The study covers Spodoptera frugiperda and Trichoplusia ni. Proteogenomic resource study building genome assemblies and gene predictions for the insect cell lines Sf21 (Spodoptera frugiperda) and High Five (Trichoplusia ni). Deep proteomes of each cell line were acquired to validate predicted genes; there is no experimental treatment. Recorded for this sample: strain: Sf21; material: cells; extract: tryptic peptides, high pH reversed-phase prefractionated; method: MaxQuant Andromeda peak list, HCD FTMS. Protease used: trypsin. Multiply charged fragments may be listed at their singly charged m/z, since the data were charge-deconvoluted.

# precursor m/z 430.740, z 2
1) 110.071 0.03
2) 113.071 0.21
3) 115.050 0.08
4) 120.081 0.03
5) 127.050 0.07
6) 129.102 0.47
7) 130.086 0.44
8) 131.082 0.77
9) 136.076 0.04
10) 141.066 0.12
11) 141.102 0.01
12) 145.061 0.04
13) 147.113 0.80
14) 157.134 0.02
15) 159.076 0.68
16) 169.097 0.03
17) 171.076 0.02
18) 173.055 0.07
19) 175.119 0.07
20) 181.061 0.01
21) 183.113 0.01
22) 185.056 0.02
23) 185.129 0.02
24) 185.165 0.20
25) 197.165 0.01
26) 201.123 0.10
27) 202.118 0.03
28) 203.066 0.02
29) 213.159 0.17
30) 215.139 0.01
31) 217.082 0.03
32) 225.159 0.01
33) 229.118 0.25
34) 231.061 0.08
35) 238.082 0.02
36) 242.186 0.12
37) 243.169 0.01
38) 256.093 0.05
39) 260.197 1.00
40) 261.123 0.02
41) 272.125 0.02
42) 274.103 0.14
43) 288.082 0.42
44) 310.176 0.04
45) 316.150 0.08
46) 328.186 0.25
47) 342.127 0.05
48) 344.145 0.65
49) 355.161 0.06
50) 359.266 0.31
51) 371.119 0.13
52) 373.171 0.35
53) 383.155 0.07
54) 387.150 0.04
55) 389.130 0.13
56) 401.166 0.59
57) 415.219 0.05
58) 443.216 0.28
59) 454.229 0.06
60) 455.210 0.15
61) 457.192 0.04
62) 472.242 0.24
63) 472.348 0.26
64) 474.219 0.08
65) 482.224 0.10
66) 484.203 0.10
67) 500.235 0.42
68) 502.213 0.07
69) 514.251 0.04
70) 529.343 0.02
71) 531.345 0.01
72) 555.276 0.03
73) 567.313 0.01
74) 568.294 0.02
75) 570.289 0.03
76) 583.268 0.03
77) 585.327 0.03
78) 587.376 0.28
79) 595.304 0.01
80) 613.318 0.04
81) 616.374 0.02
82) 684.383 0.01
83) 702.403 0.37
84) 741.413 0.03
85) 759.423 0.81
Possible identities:
1. TGDDLVIK (prob. 0.99)
Formula: C37H65N9O14
Organism: Spodoptera frugiperda
Measured neutral mass: 859.465 Da
Order taken from the database: none
Labelled peaks: y1 (147.11); y2 (260.20); y3 (359.27); y4 (472.35); y5 (587.38); y6 (702.40); y7 (759.42); b2 (159.08); b3 (274.10); b4 (389.13); b5 (502.21); y1-H2O (129.10); y1-NH3 (130.09); y2-H2O (242.19); y2-NH3 (243.17); y7-H2O (741.41); b2-H2O (141.07); b3-H2O (256.09); b4-H2O (371.12); b5-H2O (484.20); b6-H2O (583.27); a2 (131.08); a5 (474.22); int(GD-CO) (145.06); int(GD) (173.06); int(LV-CO) (185.17); int(DL-CO) (201.12); int(DD-CO) (203.07); int(LV) (213.16); int(DL) (229.12); int(DD) (231.06); int(GDD) (288.08); int(DLV) (328.19); int(DDL) (344.15); int(GDDL) (401.17); int(DDLV) (443.22)